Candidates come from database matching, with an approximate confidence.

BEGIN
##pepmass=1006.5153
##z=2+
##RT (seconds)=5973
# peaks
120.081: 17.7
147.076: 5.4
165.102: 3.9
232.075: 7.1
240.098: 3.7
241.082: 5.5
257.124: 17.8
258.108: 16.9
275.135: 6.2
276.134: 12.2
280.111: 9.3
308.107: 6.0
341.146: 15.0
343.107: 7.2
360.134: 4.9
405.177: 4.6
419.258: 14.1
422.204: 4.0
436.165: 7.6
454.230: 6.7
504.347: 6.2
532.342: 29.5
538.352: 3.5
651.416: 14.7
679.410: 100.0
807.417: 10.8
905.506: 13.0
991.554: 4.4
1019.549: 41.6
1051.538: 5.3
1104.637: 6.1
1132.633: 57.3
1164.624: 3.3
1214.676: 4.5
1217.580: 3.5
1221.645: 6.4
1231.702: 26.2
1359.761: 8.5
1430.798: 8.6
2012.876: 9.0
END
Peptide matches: {"[TMTpro]-NLFPENLVQAC[Carbamidomethyl]FQQ": "high"}
Precursor error: +0.1 ppm
Cleavage: one end was not made by the enzyme
Order not shown by the fragments: P4-E5
Peak annotations: y(1) at 147.076, y(2) at 275.135, y(3) at 422.204, b(1) at 419.258, b(2) at 532.342, b(3) at 679.410, b(5) at 905.506, b(6) at 1019.549, b(7) at 1132.633, b(8) at 1231.702, b(9) at 1359.761, b(10) at 1430.798, y(2)-H2O at 257.124, y(2)-NH3 at 258.108, y(3)-NH3 at 405.177, b(8)-NH3 at 1214.676, a(2) at 504.347, a(3) at 651.416, a(6) at 991.554, a(7) at 1104.637, int(AC[Carbamidomethyl]) at 232.075, int(FQ) at 276.134, int(C[Carbamidomethyl]F-CO) at 280.111, int(C[Carbamidomethyl]F) at 308.107, int(PEN) at 341.146, int(QAC[Carbamidomethyl]) at 360.134, int(C[Carbamidomethyl]FQ) at 436.165, int(PENL) at 454.230, imm. F at 120.081

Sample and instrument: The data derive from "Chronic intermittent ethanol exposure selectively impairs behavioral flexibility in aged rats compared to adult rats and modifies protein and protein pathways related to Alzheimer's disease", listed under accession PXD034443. The sample was obtained from Rattus norvegicus. Experimental condition: material: hippocampus; time: aged (70 weeks old at start); tmt mix: ethanol gavage and water gavage rats; fraction: 7. Peptides were generated by digestion with trypsin. MS used: Q Exactive HF.